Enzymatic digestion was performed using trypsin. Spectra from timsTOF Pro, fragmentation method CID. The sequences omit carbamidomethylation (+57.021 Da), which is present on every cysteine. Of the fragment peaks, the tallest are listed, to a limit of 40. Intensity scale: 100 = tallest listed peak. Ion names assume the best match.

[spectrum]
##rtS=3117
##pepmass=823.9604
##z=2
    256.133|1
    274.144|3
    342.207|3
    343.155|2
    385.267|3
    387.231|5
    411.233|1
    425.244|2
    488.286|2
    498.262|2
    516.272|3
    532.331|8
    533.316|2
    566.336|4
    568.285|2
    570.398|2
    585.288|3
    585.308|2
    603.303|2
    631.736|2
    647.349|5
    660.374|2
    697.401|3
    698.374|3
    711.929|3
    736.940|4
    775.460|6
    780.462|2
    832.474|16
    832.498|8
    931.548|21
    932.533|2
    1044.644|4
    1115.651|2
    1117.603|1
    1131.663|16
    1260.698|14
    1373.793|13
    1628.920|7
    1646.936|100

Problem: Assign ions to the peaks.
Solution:
m/z 256.133: b3-H2O+
m/z 274.144: b3+
m/z 342.207: int. VLE
m/z 385.267: y3+
m/z 387.231: b4+
m/z 498.262: b5-H2O+
m/z 516.272: b5+
m/z 532.331: y4+
m/z 566.336: y10++
m/z 585.288: b6-H2O+
m/z 603.303: b6+
m/z 647.349: y5+
m/z 698.374: b7-H2O+
m/z 736.940: y13++
m/z 775.460: y6+
m/z 780.462: y14++
m/z 832.474: y7+
m/z 931.548: y8+
m/z 1044.644: y9+
m/z 1131.663: y10+
m/z 1260.698: y11+
m/z 1373.793: y12+
m/z 1646.936: prec+

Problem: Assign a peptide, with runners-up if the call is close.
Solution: SSVLESIVGKDFLPR, probability 0.99